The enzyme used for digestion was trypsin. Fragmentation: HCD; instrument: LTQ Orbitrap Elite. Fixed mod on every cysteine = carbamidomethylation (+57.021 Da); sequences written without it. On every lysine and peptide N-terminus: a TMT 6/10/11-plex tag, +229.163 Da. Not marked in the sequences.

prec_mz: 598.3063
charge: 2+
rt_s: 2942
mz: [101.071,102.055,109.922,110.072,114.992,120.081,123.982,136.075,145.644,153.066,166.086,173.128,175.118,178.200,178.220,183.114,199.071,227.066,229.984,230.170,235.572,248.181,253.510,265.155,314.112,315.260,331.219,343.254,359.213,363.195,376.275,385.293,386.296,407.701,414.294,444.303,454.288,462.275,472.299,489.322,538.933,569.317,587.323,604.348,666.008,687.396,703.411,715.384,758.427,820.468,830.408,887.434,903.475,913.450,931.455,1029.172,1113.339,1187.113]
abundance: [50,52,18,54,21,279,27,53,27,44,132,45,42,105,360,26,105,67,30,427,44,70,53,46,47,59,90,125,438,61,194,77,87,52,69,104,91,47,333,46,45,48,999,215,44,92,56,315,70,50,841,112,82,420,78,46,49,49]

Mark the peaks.
y1: 166.09
y2: 265.16
b1: 359.21
b2: 472.30
b3: 587.32
b4: 715.38
b5: 830.41
b6: 931.46
b2-H2O: 454.29
b3-H2O: 569.32
b6-H2O: 913.45
a1: 331.22
a2: 444.30
Imm-Q: 101.07
Imm-E: 102.06
Imm-F: 120.08
cleaved tag: 230.17

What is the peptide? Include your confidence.
  ELDQDTVF 99%